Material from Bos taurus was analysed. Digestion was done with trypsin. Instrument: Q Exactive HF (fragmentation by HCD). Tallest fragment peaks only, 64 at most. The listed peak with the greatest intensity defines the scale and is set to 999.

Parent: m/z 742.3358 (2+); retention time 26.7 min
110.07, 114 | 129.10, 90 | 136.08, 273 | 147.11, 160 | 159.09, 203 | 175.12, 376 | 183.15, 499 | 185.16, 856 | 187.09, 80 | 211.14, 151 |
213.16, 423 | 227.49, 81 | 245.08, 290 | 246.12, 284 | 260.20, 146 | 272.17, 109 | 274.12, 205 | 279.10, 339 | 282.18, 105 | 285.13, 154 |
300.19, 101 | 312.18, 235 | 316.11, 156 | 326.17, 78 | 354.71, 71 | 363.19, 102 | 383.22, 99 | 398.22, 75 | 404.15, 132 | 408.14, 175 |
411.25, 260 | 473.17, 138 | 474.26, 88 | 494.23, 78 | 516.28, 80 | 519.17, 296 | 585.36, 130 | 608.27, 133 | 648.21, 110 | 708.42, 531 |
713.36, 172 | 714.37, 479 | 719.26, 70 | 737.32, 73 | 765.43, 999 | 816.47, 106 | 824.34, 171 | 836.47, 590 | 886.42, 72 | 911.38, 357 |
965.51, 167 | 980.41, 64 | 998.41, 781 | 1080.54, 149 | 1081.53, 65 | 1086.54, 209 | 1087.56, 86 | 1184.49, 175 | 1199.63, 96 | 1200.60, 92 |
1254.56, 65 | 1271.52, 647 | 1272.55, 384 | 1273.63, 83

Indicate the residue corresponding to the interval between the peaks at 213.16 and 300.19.
A residue mass of 87.03, that of serine (S), matches the observed gap of 87.03.

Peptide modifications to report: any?
No reportable modification.

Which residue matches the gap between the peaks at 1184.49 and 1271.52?
A gap of 87.03 fits serine (S), residue mass 87.03.

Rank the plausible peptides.
LVSWSSSENMSEK
Probability: 0.99

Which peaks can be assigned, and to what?
147.11,y1
363.19,y3
494.23,y4
608.27,y5
824.34,y7
911.38,y8
998.41,y9
1184.49,y10
1271.52,y11
213.16,b2
300.19,b3
129.10,y1-H2O
282.18,b3-H2O
185.16,a2
159.09,imm. W

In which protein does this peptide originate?
Serpin family B member 12 (SERPINB12, E1BDF5), residues 301 to 313.

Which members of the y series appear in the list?
y1, y3, y4, y5, y7, y8, y9, y10 and y11.

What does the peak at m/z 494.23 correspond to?
m/z 494.23 is identified as y4, representing the last 4 residues (MSEK), charge 1+.

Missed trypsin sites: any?
No missed sites.